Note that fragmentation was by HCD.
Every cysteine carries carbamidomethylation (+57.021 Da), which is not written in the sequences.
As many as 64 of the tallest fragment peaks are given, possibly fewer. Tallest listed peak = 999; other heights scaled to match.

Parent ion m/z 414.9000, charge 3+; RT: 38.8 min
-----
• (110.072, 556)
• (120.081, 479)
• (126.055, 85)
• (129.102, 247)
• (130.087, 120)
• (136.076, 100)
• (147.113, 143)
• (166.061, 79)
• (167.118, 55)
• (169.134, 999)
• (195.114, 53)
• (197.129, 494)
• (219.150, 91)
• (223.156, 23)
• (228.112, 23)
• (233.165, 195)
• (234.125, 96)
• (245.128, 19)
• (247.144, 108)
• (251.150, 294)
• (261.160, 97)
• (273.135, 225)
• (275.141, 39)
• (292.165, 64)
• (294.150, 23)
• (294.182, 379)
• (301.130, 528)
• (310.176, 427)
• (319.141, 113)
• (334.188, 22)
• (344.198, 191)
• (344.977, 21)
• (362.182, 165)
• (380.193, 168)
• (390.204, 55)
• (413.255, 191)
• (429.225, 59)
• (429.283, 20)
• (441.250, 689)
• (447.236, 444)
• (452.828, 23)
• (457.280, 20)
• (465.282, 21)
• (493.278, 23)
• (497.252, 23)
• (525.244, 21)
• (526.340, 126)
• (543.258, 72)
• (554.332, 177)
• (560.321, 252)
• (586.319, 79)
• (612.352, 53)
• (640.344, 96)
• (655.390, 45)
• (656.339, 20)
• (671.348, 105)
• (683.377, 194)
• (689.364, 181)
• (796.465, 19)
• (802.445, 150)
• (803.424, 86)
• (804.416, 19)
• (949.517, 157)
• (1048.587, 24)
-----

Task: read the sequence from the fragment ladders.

Charge 3+ and m/z 414.9000 put the neutral mass of the precursor at 1241.678 Da.

The y-ion series, read from the C-terminus, with a start of 19.018 (water plus a proton):
y1 147.113: +128.095 = K
y2 310.176: +163.063 = Y
y3 447.236: +137.060 = H
y4 560.321: +113.085 = L/I
y5 689.364: +129.043 = E
y6 802.445: +113.081 = L/I
y7 949.517: +147.072 = F
y8 1048.587: +99.070 = V
Delta (MH+ - last y): 194.10 = a gap that may be G + H, or P + P (this step gives no order)

b ladder, read from the N-terminal end, beginning with a proton (1.007):
b2 195.114: +194.107 = perhaps P + P
b3 294.182: +99.068 = V
b4 441.250: +147.068 = F
b5 554.332: +113.082 = L/I
b6 683.377: +129.045 = E
b7 796.465: +113.088 = L/I
Subtracting water and the last b ion from MH+: 428.21 = a stretch of undetermined residues

The steps fix [gap 194.107]VFLELHYK, where a mass stands for residues that they leave open. L stands for leucine or isoleucine, which have the same mass.

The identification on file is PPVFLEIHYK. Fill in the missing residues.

194.107 = PP (calculated 194.106)
The whole peptide comes to 1241.681 Da, against 1241.678 measured.

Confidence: near certain, 99%
Marked peaks: [(110.072, "immonium H"), (120.081, "immonium F"), (129.102, "y1-H2O"), (130.087, "y1-NH3"), (136.076, "immonium Y"), (147.113, "y1"), (167.118, "a2"), (169.134, "int(PV-CO)"), (195.114, "b2"), (197.129, "int(PV)"), (219.150, "int(VF-CO)"), (223.156, "int(IH-CO)"), (233.165, "int(FL-CO)"), (247.144, "int(VF)"), (251.150, "int(IH)"), (261.160, "int(FL)"), (273.135, "int(HY-CO)"), (292.165, "y2-H2O"), (294.182, "b3"), (301.130, "int(HY)"), (310.176, "y2"), (344.198, "int(PVF)"), (362.182, "int(EIH-H2O)"), (380.193, "int(EIH)"), (390.204, "int(FLE)"), (413.255, "a4"), (429.225, "y3-H2O"), (441.250, "b4"), (447.236, "y3"), (457.280, "int(PVFL)"), (493.278, "int(LEIH)"), (526.340, "a5"), (543.258, "int(EIHY)"), (554.332, "b5"), (560.321, "y4"), (671.348, "y5-H2O"), (683.377, "b6"), (689.364, "y5"), (796.465, "b7"), (802.445, "y6"), (949.517, "y7"), (1048.587, "y8")]